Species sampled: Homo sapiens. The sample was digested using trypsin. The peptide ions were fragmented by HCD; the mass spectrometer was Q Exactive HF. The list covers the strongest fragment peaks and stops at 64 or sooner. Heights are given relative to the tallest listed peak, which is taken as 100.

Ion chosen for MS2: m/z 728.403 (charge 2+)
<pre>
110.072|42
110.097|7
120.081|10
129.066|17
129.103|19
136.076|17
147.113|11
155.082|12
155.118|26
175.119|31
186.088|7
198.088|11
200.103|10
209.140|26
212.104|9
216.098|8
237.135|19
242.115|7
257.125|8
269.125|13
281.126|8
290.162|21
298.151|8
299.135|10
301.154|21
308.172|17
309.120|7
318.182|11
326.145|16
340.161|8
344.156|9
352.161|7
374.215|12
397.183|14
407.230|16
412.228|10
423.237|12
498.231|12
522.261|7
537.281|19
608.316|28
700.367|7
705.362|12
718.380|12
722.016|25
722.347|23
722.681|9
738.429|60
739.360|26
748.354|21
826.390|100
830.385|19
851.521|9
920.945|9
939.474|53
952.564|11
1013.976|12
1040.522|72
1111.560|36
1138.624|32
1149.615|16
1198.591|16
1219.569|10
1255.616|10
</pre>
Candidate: [+26.0157]-YKGETLPPVGVNR
Reliability: 0.30
Other candidates: none
Neutral mass: 1454.791 Da
Fragment assignments: 738.429 y7, 1138.624 y11, 175.119 y1, 301.154 b2-NH3, 136.076 imm(Y), 718.380 b6, 318.182 b2, 952.564 y9, 851.521 y8, 700.367 b6-H2O